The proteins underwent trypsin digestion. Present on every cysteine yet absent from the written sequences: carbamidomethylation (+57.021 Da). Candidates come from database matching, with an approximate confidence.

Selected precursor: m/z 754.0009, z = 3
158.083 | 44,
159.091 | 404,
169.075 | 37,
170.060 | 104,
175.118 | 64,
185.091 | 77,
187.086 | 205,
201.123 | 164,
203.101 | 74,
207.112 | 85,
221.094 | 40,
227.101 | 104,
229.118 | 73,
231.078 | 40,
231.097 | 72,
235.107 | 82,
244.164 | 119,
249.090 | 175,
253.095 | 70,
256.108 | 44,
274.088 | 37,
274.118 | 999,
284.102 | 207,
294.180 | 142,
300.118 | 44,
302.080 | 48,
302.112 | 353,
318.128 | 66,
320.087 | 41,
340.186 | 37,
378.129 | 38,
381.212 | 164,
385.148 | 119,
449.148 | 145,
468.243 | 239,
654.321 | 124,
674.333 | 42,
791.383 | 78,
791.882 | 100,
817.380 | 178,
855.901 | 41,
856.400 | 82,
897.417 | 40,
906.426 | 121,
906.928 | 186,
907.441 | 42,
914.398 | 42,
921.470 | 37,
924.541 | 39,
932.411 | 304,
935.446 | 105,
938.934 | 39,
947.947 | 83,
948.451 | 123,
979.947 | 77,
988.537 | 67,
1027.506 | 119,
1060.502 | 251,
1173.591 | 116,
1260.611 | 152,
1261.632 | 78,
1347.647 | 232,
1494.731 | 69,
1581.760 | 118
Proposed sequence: DWM(ox)TESFSSLKDYWSSFK
Estimated confidence: confident, 99%
Modified residues: oxidation on M3 | Molecular formula: C104H142N22O33S | Mass error: -1.0 ppm | Matched intensity: 79% | Cleavages seen: 15 of 17
Peaks accounted for:
274.118  a2
159.091  imm(W)
302.112  b2
932.411  y7
1060.502  y8
468.243  y4
1347.647  y11
284.102  b2-H2O
906.928  y15++ iso1
817.380  y6
249.090  int(M(ox)T)
381.212  y3
201.123  int(SL)
1260.611  y10
449.148  b3
294.180  y2
654.321  y5
948.451  y16-CH4SO++ iso1
906.426  y15++
385.148  b3-CH4SO
1581.760  y13
1173.591  y9
791.882  y13++ iso1
207.112  int(SF-CO)
947.947  y16-CH4SO++
856.400  y14++ iso1
235.107  int(SF)
791.383  y13++
979.947  y16++
203.101  int(TE-CO)
231.097  int(TE)
1494.731  y12
318.128  int(TES)
300.118  int(TES-H2O)
914.398  y7-H2O
674.333  y11++
855.901  y14++
897.417  y15-H2O++
231.078  int(M(ox)T-H2O)
221.094  int(M(ox)T-CO)
378.129  int(M(ox)TE)